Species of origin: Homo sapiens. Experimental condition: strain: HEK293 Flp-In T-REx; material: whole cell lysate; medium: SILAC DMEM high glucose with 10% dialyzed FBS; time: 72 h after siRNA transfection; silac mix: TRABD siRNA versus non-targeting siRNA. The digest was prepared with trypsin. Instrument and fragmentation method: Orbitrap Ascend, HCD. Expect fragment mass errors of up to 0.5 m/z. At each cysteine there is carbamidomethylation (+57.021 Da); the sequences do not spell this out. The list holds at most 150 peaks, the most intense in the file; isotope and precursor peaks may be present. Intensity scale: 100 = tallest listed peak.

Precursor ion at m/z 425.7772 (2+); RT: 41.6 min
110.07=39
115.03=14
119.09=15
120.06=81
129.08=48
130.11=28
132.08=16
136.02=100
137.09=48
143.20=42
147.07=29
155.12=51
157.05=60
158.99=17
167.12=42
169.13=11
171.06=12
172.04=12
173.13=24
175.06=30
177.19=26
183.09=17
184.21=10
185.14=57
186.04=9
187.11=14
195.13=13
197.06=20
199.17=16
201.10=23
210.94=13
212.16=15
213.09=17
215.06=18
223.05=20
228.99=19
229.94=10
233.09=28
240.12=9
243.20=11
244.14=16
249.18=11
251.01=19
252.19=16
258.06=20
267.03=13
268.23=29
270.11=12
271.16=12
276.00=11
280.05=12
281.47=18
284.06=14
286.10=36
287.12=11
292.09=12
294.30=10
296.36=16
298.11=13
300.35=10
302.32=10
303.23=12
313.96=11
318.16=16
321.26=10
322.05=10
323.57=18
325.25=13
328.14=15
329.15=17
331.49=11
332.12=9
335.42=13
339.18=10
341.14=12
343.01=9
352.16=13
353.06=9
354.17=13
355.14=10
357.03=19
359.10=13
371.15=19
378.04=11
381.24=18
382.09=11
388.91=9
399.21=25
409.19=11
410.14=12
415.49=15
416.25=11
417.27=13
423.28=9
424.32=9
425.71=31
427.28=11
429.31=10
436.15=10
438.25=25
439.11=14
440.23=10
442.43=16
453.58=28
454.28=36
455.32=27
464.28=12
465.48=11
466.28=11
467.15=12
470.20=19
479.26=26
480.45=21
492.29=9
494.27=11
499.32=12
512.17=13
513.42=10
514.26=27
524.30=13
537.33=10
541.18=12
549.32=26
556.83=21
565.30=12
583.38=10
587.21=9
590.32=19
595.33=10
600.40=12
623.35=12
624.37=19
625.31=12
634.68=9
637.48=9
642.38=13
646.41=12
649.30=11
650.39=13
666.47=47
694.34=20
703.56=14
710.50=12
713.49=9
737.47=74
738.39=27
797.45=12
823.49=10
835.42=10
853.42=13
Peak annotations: [(155.12, "y(1)"), (268.23, "y(2)"), (381.24, "y(3)"), (595.33, "y(5)"), (666.47, "y(6)"), (737.47, "y(7)"), (185.14, "b(2)"), (371.15, "b(4)"), (470.20, "b(5)"), (583.38, "b(6)"), (167.12, "b(2)-H2O"), (565.30, "b(6)-H2O"), (157.05, "a(2)"), (738.39, "y(7) isotope")]
Top hit: LAADVILK[Label:13C(6)15N(2)]
Conf.: very strong
Modifications: a heavy SILAC label on K8 | Chemical formula: C33[13C]6H71N7[15N]2O11 | Monoisotopic mass: 849.5415 Da | Mass error: -1.9 ppm | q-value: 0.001 | Source protein: Protein CIP2A (CIP2A, Q8TCG1) | Position in protein: 474-481 | Order not shown by the fragments: none